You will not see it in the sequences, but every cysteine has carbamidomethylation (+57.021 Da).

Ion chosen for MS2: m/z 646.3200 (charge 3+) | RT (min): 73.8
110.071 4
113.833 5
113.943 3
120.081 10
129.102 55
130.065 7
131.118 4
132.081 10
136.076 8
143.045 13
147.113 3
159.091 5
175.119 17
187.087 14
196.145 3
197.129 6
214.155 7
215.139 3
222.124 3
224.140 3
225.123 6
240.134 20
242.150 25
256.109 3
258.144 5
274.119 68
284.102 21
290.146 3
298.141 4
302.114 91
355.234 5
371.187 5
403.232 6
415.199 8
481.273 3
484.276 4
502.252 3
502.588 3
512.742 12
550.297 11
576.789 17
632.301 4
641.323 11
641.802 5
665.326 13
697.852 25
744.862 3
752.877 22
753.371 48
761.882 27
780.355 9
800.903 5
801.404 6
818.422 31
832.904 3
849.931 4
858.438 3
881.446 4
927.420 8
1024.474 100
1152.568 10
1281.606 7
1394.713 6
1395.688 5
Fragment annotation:
| m/z | ion |
|---|---|
| 175.119 | y1 |
| 290.146 | y2 |
| 403.232 | y3 |
| 550.297 | y4 |
| 665.326 | y5 |
| 780.355 | y6 |
| 927.420 | y7 |
| 1024.474 | y8 |
| 512.742 | y8++ |
| 1152.568 | y9 |
| 576.789 | y9++ |
| 1281.606 | y10 |
| 697.852 | y11++ |
| 761.882 | y12++ |
| 818.422 | y13++ |
| 302.114 | b2 |
| 415.199 | b3 |
| 632.301 | y10-H2O++ |
| 752.877 | y12-H2O++ |
| 753.371 | y12-NH3++ |
| 284.102 | b2-H2O |
| 274.119 | a2 |
| 214.155 | internal IQ-CO |
| 240.134 | internal EK-H2O |
| 242.150 | internal IQ |
| 258.144 | internal EK |
| 355.234 | internal IQL |
| 484.276 | internal IQLE |
| 120.081 | F immonium |
| 159.091 | W immonium |
Proposed sequence: DWIQLEKPFDDFIDR
Estimated probability: 0.99
Formula: C90H129N21O27 | Error: +0.8 ppm | Matched intensity: 74% | Bond coverage: 13 of 14 | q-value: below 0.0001 | Residues the ladder does not order: D1-W2

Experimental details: The biological material was derived from Scophthalmus maximus. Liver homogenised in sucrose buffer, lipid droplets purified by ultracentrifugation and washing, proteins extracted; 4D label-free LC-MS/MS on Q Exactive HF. Sample conditions: material: liver lipid droplets; time: 48 hours post-injection; treatment: PBS injection (control). The digest was prepared with trypsin. The instrument in this experiment was Q Exactive HF; ions were fragmented by HCD.